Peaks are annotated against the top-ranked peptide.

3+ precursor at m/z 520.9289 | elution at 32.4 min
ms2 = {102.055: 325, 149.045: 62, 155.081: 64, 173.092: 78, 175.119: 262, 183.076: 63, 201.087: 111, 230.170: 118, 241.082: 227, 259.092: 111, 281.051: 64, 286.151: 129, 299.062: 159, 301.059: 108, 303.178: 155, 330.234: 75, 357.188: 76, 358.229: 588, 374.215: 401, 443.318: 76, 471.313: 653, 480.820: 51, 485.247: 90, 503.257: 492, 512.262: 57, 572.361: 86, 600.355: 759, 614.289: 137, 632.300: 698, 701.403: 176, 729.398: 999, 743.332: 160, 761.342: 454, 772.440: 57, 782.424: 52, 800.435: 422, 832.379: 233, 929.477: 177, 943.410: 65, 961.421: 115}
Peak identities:
102.055 → imm(E)
173.092 → int. EA-CO
175.119 → y1
183.076 → int. EA-H2O
201.087 → int. EA
230.170 → cleaved tag
241.082 → int. EE-H2O
259.092 → int. EE
286.151 → y2-NH3
303.178 → y2
330.234 → a1
357.188 → y3-NH3
358.229 → b1
374.215 → y3
443.318 → a2
471.313 → b2
485.247 → y4-H2O
503.257 → y4
572.361 → a3
600.355 → b3
614.289 → y5-H2O
632.300 → y5
701.403 → a4
729.398 → b4
743.332 → y6-H2O
761.342 → y6
772.440 → a5
782.424 → b5-H2O
800.435 → b5
832.379 → y7
929.477 → b6
943.410 → y8-H2O
961.421 → y8
Interpretation: (tmt)-QLEEAEEEAQR
Confidence: secure
PTMs: a TMT 6/10/11-plex tag on the N-terminus; Monoisotopic mass: 1559.7630 Da; Bonds covered: 10 of 10; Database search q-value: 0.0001; Source protein: Myosin-9 (Myh9, Q8VDD5); Residues: 1878-1888; Organism: Mus musculus; Measured neutral mass: 1559.765 Da; Residues whose order the peaks leave open: none

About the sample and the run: organism=Mus musculus. Recorded for this sample: strain: C57BL/6J; material: quadriceps muscle; extract: TiO2 phosphopeptide enrichment (acetyl-lysine flow-through); sex: male; mixed groups: young, aged, aged + Corylin, pooled reference. The peptides result from digestion with trypsin. Instrument used: Orbitrap Fusion Lumos.